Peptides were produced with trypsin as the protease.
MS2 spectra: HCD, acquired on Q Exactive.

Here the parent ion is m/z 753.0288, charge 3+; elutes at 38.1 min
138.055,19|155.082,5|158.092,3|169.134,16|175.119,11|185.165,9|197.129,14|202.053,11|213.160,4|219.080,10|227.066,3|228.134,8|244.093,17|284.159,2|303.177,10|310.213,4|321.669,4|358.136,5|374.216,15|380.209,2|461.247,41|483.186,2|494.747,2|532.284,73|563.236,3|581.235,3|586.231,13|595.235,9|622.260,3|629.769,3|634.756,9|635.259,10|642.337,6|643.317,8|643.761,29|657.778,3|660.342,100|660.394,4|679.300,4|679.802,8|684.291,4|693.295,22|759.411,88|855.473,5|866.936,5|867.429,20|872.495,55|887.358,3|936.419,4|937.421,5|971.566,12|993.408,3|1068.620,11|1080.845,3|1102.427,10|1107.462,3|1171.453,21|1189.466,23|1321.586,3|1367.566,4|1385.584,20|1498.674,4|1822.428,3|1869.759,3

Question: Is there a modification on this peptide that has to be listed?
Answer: Yes, the following: oxidation on M2.

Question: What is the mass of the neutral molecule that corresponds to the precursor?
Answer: 2256.065 Da = 3 × (m/z − 1.00728).

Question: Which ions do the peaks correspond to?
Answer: 155.082 is b2-CH4SO, 158.092 is y1-NH3, 169.134 is PV-CO internal, 175.119 is y1, 185.165 is VI-CO internal, 197.129 is PV internal, 213.160 is VI internal, 219.080 is b2, 228.134 is VQ internal, 284.159 is SPV internal, 303.177 is y3, 310.213 is PVI internal, 321.669 is y7-H2O^2, 374.216 is y4, 380.209 is y8^2, 461.247 is y5, 483.186 is HETD internal, 532.284 is y6, 586.231 is b11-H2O^2, 595.235 is b11^2, 634.756 is b12-H2O^2, 635.259 is b12-H2O^2+i, 642.337 is y7-H2O, 643.317 is y7-NH3, 643.761 is b12^2, 660.342 is y7, 684.291 is b13-H2O^2, 693.295 is b13^2, 759.411 is y8, 855.473 is y9-NH3, 872.495 is y9, 971.566 is y10, 1068.620 is y11, 1102.427 is b10, 1171.453 is b11-H2O, 1189.466 is b11, 1321.586 is b13-CH4SO, 1367.566 is b13-H2O, 1385.584 is b13, 1498.674 is b14

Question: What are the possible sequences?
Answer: {"AM(+15.99)MQAAHETDSPVIVQASAGAR": "98%"}

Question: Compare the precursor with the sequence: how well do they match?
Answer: The error is +0.8 ppm relative to the theoretical m/z of 753.0282.